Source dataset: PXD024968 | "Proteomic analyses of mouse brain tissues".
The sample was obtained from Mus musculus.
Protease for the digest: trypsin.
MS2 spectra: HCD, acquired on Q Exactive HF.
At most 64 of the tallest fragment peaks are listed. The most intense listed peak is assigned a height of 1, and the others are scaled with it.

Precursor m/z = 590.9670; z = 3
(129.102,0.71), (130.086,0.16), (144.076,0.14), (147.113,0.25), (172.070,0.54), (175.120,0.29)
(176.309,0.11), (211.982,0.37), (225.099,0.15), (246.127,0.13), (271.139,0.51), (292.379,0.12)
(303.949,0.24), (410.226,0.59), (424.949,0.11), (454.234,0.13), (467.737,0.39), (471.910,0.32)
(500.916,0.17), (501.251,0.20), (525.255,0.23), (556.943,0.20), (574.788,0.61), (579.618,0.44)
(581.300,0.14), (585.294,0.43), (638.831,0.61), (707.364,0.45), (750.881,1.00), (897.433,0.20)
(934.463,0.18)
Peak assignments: y(1) +R (175.12) | y(8)²⁺ (410.23) | y(9) +D (934.46) | y(9)²⁺ (467.74) | y(10)²⁺ +D (525.26) | y(11)²⁺ +V (574.79) | y(12)²⁺ +K (638.83) | y(13)²⁺ +H (707.36) | y(14)²⁺ +S (750.88) | b(2) +NG (172.07) | b(3) +V (271.14) | a(2) (144.08) | p-NH3³⁺ (585.29) | int SH (225.10)
Putative peptide: NGVSHKVDDSSGSIGRR, 99%
Molecular formula: C70H119N27O27
Calculated monoisotopic mass: 1769.8769 Da
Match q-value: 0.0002
Protein match: Glycine--tRNA ligase (Gars1, Q9CZD3)
Location: 631-647
Observed mass: 1769.879 Da
Order taken from the database: N1-G2, S10-R16